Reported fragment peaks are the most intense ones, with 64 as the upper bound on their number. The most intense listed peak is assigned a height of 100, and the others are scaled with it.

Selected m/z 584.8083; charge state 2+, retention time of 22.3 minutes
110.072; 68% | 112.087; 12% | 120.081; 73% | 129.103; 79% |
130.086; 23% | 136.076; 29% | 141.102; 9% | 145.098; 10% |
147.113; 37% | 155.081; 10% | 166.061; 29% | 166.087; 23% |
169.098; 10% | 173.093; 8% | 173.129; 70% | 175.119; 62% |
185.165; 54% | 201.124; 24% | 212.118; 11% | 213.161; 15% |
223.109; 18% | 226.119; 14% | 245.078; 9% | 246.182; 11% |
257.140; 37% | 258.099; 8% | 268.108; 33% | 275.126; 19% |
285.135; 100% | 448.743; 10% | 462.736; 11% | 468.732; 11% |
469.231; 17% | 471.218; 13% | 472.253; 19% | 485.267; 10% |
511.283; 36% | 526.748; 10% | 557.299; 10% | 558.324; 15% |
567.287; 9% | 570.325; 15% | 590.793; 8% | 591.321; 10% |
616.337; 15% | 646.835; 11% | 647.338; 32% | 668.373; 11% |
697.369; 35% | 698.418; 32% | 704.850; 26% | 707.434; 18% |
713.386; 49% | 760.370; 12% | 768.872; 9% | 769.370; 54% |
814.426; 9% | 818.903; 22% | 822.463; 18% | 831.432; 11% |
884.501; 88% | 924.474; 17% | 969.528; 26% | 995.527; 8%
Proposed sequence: SLRDPVYYR (prob. 95%)
Calculated mass: 1167.6037 Da
Residues whose order the peaks leave open: S1-L2, R3-D4, P5-V6
Fragment annotation:
m/z 112.087: immonium R-NH3
m/z 136.076: immonium Y
m/z 173.129: a2
m/z 175.119: y1
m/z 201.124: b2
m/z 472.253: b4
m/z 668.373: b6
m/z 697.369: y5
m/z 831.432: b7
Likely interfering peptide: SLFDARPHVK (2+, m/z 585.32): y1 147.113, y2 246.182, y6 707.434, y7 822.463, b8 924.474, y8 969.528

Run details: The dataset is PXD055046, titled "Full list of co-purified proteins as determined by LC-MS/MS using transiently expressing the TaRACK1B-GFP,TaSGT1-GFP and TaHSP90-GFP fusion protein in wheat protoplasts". The sample comes from Triticum aestivum. Conditions of this sample: material: protoplasts; genotype: transient expression of TaSGT1-GFP; treatment: bait TaSGT1-GFP; time: 16 h after transfection; extract: immunoprecipitation eluate. Cleaved with trypsin. MS/MS fragmentation: HCD.